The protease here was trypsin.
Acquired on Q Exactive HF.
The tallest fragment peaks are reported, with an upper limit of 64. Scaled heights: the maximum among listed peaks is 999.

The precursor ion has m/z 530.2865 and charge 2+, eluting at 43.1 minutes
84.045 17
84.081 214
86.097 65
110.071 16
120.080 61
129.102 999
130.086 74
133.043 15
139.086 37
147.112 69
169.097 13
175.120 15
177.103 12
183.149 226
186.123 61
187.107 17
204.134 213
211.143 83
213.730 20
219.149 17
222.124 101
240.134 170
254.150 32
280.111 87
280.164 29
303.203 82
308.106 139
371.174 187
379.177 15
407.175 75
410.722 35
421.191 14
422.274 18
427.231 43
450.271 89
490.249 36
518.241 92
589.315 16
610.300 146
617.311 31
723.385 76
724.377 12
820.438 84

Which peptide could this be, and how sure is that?
(pyro)-QKPIC(cam)FVGK
P(correct): 0.99
Other candidates: nothing close

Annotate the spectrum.
84.045 a1, 84.081 immonium K-NH3, 86.097 immonium L/I, 120.080 immonium F, 129.102 y1-H2O, 130.086 y1-NH3, 133.043 immonium C(cam), 147.112 y1, 186.123 y2-H2O, 187.107 y2-NH3, 204.134 y2, 222.124 b2-H2O, 240.134 b2, 303.203 y3, 371.174 int(PIC(cam)), 407.175 int(C(cam)FV), 410.722 y7^2+, 421.191 int(IC(cam)F), 422.274 a4, 450.271 b4, 518.241 int(PIC(cam)F), 610.300 b5, 617.311 int(PIC(cam)FV), 723.385 y6, 820.438 y7